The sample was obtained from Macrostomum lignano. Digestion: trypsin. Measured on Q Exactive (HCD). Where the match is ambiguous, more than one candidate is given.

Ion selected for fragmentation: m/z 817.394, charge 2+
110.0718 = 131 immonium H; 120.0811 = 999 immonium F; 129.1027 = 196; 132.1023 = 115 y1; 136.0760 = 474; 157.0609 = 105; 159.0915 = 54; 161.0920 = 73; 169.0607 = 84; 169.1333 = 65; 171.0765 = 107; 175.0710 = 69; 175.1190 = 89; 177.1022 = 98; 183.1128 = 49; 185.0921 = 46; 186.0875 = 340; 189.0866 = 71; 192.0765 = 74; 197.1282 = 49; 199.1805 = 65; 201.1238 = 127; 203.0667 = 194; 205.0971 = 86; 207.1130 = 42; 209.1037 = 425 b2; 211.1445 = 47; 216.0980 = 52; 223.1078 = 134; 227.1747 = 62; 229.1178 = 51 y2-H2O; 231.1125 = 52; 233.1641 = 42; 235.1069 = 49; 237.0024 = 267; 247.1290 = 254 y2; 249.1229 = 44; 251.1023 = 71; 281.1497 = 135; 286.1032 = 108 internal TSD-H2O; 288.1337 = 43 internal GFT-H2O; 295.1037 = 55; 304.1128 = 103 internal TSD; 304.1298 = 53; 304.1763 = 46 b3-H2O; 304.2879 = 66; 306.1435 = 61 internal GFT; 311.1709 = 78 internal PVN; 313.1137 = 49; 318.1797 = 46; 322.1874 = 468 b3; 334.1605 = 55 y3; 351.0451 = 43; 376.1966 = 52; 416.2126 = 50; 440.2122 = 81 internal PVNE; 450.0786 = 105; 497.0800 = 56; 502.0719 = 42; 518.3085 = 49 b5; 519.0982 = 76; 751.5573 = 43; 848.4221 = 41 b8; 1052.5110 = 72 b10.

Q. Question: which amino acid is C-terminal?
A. L/I, leucine or isoleucine.

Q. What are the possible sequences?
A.
* AHLPVNESFGFTSDL - 0.99

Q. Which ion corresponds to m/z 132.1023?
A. m/z 132.1023 is due to y1, that is, the last residue (L), charge 1+.

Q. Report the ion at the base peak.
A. mz=120.0811; ion=immonium F; description=the immonium ion of phenylalanine

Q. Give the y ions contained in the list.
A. y1, y2 and y3.

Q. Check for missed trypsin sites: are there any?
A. Zero missed sites.